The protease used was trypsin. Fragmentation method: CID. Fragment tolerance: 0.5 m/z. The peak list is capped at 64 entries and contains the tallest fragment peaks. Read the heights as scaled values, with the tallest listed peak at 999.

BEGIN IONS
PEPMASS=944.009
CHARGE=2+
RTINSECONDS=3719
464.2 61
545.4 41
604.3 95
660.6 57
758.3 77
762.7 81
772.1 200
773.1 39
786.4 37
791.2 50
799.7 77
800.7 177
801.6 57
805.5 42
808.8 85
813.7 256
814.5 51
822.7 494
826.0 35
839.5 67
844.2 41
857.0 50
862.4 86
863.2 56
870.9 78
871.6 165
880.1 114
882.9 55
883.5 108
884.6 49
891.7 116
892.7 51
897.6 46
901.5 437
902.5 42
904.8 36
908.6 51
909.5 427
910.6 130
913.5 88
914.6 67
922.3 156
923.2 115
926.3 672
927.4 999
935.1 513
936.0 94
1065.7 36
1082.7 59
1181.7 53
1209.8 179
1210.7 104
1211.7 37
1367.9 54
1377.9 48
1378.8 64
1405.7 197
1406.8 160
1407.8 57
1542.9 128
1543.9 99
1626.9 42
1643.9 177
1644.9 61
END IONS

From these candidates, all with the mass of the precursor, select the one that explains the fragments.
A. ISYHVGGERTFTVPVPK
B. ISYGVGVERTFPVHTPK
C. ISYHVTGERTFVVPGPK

B, ISYGVGVERTFPVHTPK. Matches among the b and y ions: 6 for A, 16 for B and 6 for C.

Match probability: 99%
Fragment annotation:
- y8, 926.3
- y9, 1082.7
- y12, 1367.9
- y14²⁺, 762.7
- y15²⁺, 844.2
- b8, 805.5
- b11, 1209.8
- b13, 1405.7
- b14, 1542.9
- b14²⁺, 772.1
- b15, 1643.9
- b15²⁺, 822.7
- y8-H2O, 908.6
- y8-NH3, 909.5
- y9-NH3, 1065.7
- b15-NH3, 1626.9
- a11, 1181.7
- parent-H2O²⁺, 935.1
- y8-NH3 isotope, 910.6
- b11 isotope, 1210.7
- b13 isotope, 1406.8
- b14 isotope, 1543.9
- b15 isotope, 1644.9